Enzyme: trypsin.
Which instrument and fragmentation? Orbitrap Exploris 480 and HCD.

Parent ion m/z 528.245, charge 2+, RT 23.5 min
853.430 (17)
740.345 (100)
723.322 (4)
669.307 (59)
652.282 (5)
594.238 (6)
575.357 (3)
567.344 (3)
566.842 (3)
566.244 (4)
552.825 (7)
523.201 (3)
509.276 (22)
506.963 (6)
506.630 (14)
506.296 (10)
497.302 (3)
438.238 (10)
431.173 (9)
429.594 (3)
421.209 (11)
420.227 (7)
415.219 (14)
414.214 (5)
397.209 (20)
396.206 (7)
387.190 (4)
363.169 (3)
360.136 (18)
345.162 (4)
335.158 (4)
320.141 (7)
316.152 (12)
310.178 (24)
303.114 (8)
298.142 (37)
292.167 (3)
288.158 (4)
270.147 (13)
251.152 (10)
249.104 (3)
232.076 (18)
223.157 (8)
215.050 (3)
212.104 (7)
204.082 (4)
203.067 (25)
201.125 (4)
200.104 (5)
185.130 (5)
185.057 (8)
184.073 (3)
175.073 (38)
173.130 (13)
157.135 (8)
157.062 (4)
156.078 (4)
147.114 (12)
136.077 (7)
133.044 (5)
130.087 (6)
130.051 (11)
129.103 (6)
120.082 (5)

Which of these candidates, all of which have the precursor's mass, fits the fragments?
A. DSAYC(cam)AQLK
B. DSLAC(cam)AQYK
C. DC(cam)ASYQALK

Option B, DSLAC(cam)AQYK. Matched ions (b and y): 3 for A, 11 for B and 1 for C.

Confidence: near certain
Fragment matches:
147.114 → y1
310.178 → y2
438.238 → y3
509.276 → y4
669.307 → y5
335.158 → y5 2+
740.345 → y6
853.430 → y7
203.067 → b2
316.152 → b3
387.190 → b4
129.103 → y1-H2O
130.087 → y1-NH3
292.167 → y2-H2O
420.227 → y3-H2O
421.209 → y3-NH3
652.282 → y5-NH3
723.322 → y6-NH3
185.057 → b2-H2O
298.142 → b3-H2O
175.073 → a2
288.158 → a3
157.135 → int LA-CO
173.130 → int SL-CO
185.130 → int LA
200.104 → int AQ
201.125 → int SL
204.082 → int AC(cam)-CO
232.076 → int AC(cam)
303.114 → int AC(cam)A
345.162 → int LAC(cam)
360.136 → int C(cam)AQ
363.169 → int AQY
431.173 → int AC(cam)AQ
523.201 → int C(cam)AQY
133.044 → immonium C(cam)
136.077 → immonium Y